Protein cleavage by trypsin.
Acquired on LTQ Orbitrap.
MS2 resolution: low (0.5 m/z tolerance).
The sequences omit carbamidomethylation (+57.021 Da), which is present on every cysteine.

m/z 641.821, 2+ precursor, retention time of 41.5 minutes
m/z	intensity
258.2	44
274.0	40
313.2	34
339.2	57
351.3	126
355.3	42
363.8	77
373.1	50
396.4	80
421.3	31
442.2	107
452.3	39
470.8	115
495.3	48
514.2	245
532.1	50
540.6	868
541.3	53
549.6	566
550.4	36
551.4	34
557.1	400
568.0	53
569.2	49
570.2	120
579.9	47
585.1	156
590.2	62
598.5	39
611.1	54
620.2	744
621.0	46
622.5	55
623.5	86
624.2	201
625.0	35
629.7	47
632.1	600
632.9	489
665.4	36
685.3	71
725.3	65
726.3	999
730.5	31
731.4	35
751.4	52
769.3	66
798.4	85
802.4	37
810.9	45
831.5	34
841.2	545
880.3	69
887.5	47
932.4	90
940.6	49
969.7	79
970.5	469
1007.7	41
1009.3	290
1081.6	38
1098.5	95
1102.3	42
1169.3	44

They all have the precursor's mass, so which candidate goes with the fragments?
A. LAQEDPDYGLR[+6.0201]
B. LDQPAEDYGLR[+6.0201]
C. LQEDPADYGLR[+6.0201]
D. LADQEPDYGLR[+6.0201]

A, LAQEDPDYGLR[+6.0201].

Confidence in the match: 0.99
Peak identities: 313.2 is b3, 351.3 is y3, 363.8 is y6++, 421.3 is y7++, 442.2 is b4, 514.2 is y4, 549.6 is y9++, 557.1 is b5, 585.1 is y10++, 632.9 is precursor-H2O++, 726.3 is y6, 769.3 is b7, 841.2 is y7, 932.4 is b8, 970.5 is y8, 1098.5 is y9, 1102.3 is b10